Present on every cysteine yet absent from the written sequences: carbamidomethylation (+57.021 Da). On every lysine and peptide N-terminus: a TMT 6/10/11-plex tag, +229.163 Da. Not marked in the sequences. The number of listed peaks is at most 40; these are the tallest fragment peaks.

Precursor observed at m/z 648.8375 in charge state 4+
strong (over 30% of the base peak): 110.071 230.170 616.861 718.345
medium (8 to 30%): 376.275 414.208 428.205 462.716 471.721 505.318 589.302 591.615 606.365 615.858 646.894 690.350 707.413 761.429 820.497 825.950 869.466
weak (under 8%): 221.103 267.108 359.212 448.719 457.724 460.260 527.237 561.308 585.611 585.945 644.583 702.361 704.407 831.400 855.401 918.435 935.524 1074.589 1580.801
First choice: ETEEHSENDKDLTTEK (99%)
Mods: only the fixed ones
Molecular formula: C100[13C]12H181N24[15N]3O42
Precursor mass error: +1.5 ppm
Share of listed intensity explained: 82%
Cleavages seen: 15 of 15
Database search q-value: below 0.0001
Source protein: A-kinase anchor protein 200 (Akap200, Q9VLL3)
Species: Drosophila melanogaster
Fragment matches: imm. H 110.071 | b4 718.345 | tag ion 230.170 | b3 589.302 | b5^2+ 428.205 | y11^2+ 869.466 | y3 606.365 | a4 690.350 | y4 707.413 | y1 376.275 | y2 505.318 | y7^2+ 646.894 | b11^3+ 591.615 | y5 820.497 | y10^2+ 825.950 | y9^2+ 761.429 | b6^2+ 471.721 | b6-18^2+ 462.716 | a3 561.308 | b2 460.260 | b1 359.212 | y6 935.524 | parent-17^4+ 644.583 | internal-NDKD 702.361 | internal-EH 267.108 | y8^2+ 704.407 | b7-18^2+ 527.237 | b5 855.401

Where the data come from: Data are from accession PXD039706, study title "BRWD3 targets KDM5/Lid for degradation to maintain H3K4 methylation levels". Organism of origin: Drosophila melanogaster. Sample details: material: embryos; time: 18-24 h after egg laying; extract: anti-HA immunoprecipitation; mixed conditions: BRWD3-HA IP and Oregon-R control IP, 3 replicates each. The sample was digested using trypsin. For these measurements the instrument was Orbitrap Fusion and fragmentation was done by HCD.